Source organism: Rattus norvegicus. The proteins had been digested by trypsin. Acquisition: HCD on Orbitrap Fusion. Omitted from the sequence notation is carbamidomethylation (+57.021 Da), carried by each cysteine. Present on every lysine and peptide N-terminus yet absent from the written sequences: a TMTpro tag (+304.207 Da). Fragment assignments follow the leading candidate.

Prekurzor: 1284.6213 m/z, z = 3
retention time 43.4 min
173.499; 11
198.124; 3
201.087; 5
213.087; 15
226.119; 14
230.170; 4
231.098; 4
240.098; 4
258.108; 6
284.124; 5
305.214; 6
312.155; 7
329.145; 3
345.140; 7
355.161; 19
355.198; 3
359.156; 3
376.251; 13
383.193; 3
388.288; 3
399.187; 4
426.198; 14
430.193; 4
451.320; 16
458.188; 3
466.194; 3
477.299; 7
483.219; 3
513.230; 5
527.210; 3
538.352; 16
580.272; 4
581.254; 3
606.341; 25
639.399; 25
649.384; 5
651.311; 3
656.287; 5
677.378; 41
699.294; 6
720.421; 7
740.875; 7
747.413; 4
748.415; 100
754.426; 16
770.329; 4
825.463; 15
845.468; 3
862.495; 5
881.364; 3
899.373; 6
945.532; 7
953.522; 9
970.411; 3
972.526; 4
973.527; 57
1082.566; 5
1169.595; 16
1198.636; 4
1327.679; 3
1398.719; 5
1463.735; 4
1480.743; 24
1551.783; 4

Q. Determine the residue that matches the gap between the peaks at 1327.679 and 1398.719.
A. Observed difference: 71.040. Matching residue: alanine (A). Residue mass: 71.037.

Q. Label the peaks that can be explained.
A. 451.320 [y1] | 538.352 [y2] | 639.399 [y3] | 754.426 [y4] | 825.463 [y5] | 953.522 [y6] | 1082.566 [y7] | 1169.595 [y8] | 1480.743 [y11] | 740.875 [y11^2] | 1551.783 [y12] | 376.251 [b1] | 477.299 [b2] | 606.341 [b3] | 677.378 [b4] | 748.415 [b5] | 845.468 [b6] | 973.527 [b7] | 1198.636 [b9] | 1327.679 [b10] | 1398.719 [b11] | 649.384 [a4] | 720.421 [a5] | 945.532 [a7] | 198.124 [PQ-CO internal] | 201.087 [EA internal] | 213.087 [PD internal] | 226.119 [PQ internal] | 231.098 [TE internal] | 240.098 [QE-H2O internal] | 258.108 [QE internal] | 284.124 [APD internal] | 312.155 [PDV internal] | 329.145 [QEA internal] | 345.140 [SEQ internal] | 355.161 [PQE internal] | 359.156 [TEQ internal] | 383.193 [APDV internal] | 399.187 [PDVS internal] | 426.198 [PQEA internal] | 430.193 [ATEQ internal] | 483.219 [QPQE internal] | 513.230 [PQEAS internal] | 580.272 [PQPQE internal] | 651.311 [PQPQEA internal] | 656.287 [PDVSEQ internal] | 305.214 [whole tag]

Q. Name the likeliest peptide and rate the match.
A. ATEAAPQPQEASGEAEATEQAPDVSEQADTSK 0.99

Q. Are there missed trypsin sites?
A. It has none.

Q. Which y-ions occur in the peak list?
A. y1, y2, y3, y4, y5, y6, y7, y8, y11 and y12.